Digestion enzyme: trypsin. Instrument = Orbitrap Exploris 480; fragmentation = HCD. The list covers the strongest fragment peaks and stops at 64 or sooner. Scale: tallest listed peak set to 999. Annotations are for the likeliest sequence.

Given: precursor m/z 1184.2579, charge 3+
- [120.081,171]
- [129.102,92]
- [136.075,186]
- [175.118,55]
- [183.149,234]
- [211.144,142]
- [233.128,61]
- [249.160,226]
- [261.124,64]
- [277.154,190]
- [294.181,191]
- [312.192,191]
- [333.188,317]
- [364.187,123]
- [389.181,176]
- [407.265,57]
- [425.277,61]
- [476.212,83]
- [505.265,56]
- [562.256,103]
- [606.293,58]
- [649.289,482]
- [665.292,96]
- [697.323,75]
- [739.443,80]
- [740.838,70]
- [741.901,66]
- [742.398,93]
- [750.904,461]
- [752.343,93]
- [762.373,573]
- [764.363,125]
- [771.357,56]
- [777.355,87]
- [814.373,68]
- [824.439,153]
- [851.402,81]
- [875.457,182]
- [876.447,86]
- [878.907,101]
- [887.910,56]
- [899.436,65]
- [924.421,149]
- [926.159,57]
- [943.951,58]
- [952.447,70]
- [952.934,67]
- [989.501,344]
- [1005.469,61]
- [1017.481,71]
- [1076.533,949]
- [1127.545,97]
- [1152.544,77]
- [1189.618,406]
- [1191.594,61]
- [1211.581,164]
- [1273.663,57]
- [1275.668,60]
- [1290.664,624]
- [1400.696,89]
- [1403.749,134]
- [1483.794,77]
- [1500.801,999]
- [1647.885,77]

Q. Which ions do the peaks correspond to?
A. 1500.801: y14 | 1076.533: y10 | 1290.664: y12 | 762.373: y7 | 649.289: y6 | 750.904: y14(2+) | 1189.618: y11 | 989.501: y9 | 333.188: y3 | 183.149: internal-PI-28 | 249.160: a2 | 312.192: internal-PIT | 294.181: internal-PIT-18 | 277.154: b2 | 136.075: immonium Y | 875.457: y8 | 389.181: internal-PYQ | 120.081: immonium F | 824.439: y15(2+) | 211.144: internal-PI | 1403.749: y13 | 764.363: internal-PYQFEV | 364.187: b3 | 562.256: y5 | 878.907: b15(2+) | 1127.545: b9 | 665.292: internal-PYQFE | 742.398: y14-17(2+) | 476.212: internal-SPYQ | 952.447: b16(2+) | 741.901: y14-18(2+) | 899.436: b7 | 261.124: internal-PY | 233.128: internal-PY-28 | 425.277: internal-PITI | 606.293: b5-18 | 175.118: y1

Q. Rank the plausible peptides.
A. LYSPYQFEVKNANSDFFPITISNILSNDGTR
Confidence: very high